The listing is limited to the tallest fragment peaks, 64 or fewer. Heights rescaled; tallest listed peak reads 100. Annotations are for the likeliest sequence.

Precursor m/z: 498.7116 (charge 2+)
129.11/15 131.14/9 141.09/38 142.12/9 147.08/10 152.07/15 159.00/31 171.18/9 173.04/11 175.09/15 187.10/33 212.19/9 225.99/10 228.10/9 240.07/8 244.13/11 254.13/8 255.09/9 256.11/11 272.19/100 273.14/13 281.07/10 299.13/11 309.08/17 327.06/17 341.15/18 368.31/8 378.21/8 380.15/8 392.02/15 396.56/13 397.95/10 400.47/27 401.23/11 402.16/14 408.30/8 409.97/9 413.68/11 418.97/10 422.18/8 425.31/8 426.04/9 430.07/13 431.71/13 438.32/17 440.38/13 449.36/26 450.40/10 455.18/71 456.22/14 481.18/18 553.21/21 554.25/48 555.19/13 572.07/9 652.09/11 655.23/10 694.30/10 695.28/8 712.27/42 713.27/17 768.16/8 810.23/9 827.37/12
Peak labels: 159.00 (a2), 175.09 (y1), 187.10 (b2), 225.99 (b3-18), 244.13 (b3), 254.13 (y2-18), 272.19 (y2), 327.06 (b4-18 or y5(2+)), 341.15 (y3-98), 422.18 (y3-17), 455.18 (y4-98), 456.22 (y4-98 M+1), 553.21 (y4), 554.25 (y5-98), 555.19 (y5-98 M+1), 652.09 (y5), 655.23 (y6-98), 712.27 (y7-98), 713.27 (y7-98 M+1), 810.23 (y7), 827.37 (y8-98)
Proposed peptide: ADGTVNS[Phospho]PR [secure, 99%]
Calculated mass: 995.4073 Da | Precursor mass error: +1.3 ppm | Intensity explained: 49% | Backbone bonds with an ion: 6 of 8 | Protein match: TBC1 domain family member 4 (Tbc1d4, Q8BYJ6) | Position in protein: 270-278 | Taxon: Mus musculus | Order not fixed by the main ion series: A1-D2, N6-S7

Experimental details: Derived from Mus musculus. Run on Orbitrap Fusion Lumos. Fragment tolerance: 0.5 m/z.